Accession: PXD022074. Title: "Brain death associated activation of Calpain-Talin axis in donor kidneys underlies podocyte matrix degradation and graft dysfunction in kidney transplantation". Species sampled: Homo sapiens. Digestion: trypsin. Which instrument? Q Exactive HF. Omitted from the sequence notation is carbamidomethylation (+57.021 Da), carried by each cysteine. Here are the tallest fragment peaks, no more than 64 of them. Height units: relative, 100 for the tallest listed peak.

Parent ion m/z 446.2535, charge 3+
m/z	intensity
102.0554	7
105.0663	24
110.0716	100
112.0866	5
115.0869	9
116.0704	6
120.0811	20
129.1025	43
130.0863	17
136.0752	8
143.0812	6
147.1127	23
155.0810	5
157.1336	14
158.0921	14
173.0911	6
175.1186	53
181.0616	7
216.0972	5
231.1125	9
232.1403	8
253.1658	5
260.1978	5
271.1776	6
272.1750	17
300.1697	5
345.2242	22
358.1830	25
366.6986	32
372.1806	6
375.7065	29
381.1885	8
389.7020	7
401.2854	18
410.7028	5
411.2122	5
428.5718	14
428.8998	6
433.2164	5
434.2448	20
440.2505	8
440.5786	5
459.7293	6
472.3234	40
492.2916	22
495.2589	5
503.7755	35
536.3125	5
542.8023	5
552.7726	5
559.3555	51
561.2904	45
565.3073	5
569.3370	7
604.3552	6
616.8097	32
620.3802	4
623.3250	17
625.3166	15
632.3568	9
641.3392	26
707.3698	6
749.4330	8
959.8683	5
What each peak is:
y1: 175.1186
y3: 401.2854
y4: 472.3234
y5: 559.3555
y8++: 434.2448
y11++: 604.3552
b6: 641.3392
b7++: 389.7020
b8++: 433.2164
y1-NH3: 158.0921
y2-NH3: 271.1776
y9-NH3++: 503.7755
b6-H2O: 623.3250
b7-NH3++: 381.1885
b9-H2O++: 459.7293
a1: 102.0554
a2: 173.0911
precursor-H2O+++: 440.2505
precursor-NH3+++: 440.5786
H immonium: 110.0716
R-NH3 immonium: 112.0866
Likeliest peptide: EALRGNHSALLR
Confidence in the match: secure
Modifications: none | Precursor mass error: +1.2 ppm | Explained intensity: 44% | Cleavages seen: 7 of 11 | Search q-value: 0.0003 | Protein match: ABI gene family member 3 (ABI3, Q9P2A4) | Protein's organism: Homo sapiens | Neutral mass: 1335.739 Da | Residues whose order the peaks leave open: A2-R4, G5-N6